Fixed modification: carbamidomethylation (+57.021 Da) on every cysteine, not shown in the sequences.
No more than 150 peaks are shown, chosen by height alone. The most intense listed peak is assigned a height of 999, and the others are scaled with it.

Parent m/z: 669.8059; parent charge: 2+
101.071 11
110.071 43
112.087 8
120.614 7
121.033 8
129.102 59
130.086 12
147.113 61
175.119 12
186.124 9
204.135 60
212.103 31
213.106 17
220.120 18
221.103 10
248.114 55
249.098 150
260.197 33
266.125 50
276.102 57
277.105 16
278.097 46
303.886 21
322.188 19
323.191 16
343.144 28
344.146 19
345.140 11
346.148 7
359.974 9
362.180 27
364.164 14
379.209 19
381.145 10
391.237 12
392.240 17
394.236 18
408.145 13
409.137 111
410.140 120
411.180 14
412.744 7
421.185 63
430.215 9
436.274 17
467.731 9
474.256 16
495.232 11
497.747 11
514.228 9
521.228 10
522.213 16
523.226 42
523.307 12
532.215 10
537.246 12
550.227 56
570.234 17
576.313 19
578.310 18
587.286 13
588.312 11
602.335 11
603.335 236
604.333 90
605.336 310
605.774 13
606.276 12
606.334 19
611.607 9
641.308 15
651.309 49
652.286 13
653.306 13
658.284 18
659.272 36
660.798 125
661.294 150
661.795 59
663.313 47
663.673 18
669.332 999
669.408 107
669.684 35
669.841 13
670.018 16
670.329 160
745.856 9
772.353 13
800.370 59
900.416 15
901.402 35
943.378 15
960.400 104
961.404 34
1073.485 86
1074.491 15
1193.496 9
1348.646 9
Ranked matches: {"QHICHIEGCGK": "very strong"}
Formula: C54H87N19O17S2
Calculated mass: 1337.5969 Da
Precursor mass error: +0.3 ppm
Intensity explained: 34%
Cleavages seen: 10 of 10
Species: Homo sapiens
Peak identities: 101.07 (a(1)) | 110.07 (imm. H) | 129.10 (y(1)-H2O) | 130.09 (y(1)-NH3) | 147.11 (y(1)) | 186.12 (y(2)-H2O) | 204.14 (y(2)) | 248.11 (b(2)-H2O) | 249.10 (b(2)-NH3) | 266.13 (b(2)) | 362.18 (b(3)-NH3) | 364.16 (y(3)) | 379.21 (b(3)) | 411.18 (internal HIC) | 421.19 (y(4)) | 521.23 (b(4)-H2O) | 522.21 (b(4)-NH3) | 532.22 (y(5)-H2O) | 537.25 (y(9)^2) | 550.23 (y(5)) | 605.77 (y(10)^2) | 606.28 (y(10)^2 13C) | 658.28 (b(5)-H2O) | 659.27 (b(5)-NH3) | 660.80 (precursor-H2O^2) | 661.29 (precursor-NH3^2) | 661.80 (precursor-NH3^2 13C) | 663.31 (y(6)) | 772.35 (b(6)-NH3) | 800.37 (y(7)) | 900.42 (b(7)-H2O) | 901.40 (b(7)-NH3) | 943.38 (y(8)-NH3) | 960.40 (y(8)) | 961.40 (y(8) 13C) | 1073.49 (y(9)) | 1074.49 (y(9) 13C)

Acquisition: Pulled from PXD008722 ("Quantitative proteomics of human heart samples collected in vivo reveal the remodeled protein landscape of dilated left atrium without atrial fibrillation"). Sample organism: Homo sapiens. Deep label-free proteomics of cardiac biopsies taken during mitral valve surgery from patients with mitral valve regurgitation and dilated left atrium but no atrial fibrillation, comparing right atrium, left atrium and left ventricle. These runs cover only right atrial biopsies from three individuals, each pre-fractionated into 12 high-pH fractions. Proteolytic enzyme: trypsin. Acquisition details: instrument Q Exactive, fragmentation HCD.